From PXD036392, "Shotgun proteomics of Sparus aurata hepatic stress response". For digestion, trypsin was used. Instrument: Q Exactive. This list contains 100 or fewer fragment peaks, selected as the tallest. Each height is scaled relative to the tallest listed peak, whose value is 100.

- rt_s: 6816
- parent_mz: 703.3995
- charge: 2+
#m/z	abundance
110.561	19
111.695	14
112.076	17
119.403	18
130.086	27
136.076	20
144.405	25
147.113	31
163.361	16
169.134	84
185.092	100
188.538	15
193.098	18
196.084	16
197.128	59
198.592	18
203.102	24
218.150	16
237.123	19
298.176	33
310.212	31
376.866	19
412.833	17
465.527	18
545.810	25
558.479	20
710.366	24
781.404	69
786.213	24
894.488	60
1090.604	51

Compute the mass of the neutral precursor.
Multiplying (m/z − 1.00728) by 2 gives a neutral mass of 1404.784 Da.

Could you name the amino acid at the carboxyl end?
The residue is lysine (K).

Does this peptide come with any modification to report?
No, none.

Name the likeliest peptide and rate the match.
* TTLPVIAATYLDK (0.99)

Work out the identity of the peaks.
b2-H2O = 185.09, int. PV-CO = 169.13, y7 = 781.40, y8 = 894.49, int. PV = 197.13, y10 = 1090.60, b3-H2O = 298.18, int. LPV = 310.21, y1 = 147.11, y1-NH3 = 130.09, y10++ = 545.81, b2 = 203.10, y6 = 710.37, imm Y = 136.08

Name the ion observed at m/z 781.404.
That's y7 at m/z 781.404, in other words the last 7 residues (AATYLDK), charge 1+.

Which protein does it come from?
Complement C3-like (LOC115582874, A0A671YQN5), residues 1016 to 1028.